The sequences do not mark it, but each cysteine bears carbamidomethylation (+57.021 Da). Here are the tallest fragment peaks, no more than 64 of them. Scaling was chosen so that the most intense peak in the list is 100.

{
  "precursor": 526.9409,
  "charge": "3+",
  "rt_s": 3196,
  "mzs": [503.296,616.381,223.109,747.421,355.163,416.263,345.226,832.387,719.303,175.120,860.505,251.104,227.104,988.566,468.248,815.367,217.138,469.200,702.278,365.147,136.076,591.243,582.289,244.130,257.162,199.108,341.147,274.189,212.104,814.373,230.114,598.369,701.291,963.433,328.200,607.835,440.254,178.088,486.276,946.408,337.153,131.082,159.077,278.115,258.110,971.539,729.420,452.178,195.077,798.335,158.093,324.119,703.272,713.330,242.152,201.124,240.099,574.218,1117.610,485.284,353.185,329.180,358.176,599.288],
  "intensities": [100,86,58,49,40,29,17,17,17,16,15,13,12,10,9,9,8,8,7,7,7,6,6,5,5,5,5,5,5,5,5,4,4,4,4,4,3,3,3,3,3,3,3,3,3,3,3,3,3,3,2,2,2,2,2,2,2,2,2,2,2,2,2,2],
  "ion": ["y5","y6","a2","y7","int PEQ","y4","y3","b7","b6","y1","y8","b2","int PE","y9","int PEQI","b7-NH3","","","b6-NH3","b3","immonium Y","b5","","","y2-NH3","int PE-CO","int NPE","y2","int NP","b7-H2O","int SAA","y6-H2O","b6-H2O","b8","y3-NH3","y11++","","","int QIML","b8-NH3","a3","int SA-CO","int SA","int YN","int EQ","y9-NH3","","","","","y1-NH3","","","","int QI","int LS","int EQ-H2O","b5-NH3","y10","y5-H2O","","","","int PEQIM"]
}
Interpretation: SYNPEQIMLSAAVR (0.99)
Modifications: none; Molecular formula: C68H111N19O22S; Theoretical neutral mass: 1577.7872 Da; Backbone bonds with an ion: 12 of 13; Source protein: Glycerophosphodiester phosphodiesterase domain-containing protein 5 (GDPD5, Q8WTR4); Measured neutral mass: 1577.801 Da

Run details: The sample derives from Homo sapiens. The digest was prepared with trypsin. Fragmented by HCD.